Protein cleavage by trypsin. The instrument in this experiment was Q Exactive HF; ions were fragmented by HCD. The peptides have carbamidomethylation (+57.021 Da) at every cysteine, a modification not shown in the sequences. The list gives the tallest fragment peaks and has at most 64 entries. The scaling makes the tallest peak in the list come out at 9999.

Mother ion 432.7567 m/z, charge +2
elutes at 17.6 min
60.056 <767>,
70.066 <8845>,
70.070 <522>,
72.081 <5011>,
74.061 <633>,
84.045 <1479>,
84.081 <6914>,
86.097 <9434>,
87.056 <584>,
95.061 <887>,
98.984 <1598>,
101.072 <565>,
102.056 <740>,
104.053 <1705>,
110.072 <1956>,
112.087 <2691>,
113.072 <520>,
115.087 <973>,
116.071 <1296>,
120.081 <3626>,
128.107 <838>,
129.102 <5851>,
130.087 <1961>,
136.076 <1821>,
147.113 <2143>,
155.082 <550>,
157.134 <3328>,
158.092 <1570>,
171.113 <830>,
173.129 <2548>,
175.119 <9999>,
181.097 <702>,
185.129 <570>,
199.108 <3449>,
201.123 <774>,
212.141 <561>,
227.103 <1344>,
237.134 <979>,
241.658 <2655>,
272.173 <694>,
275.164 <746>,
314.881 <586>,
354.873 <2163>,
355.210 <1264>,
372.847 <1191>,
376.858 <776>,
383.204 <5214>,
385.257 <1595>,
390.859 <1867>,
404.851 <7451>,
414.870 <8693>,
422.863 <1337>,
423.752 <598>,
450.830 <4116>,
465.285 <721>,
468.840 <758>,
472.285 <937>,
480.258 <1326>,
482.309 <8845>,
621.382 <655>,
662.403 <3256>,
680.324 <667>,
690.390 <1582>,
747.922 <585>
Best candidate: no confident match
Precursor neutral mass: 863.499 Da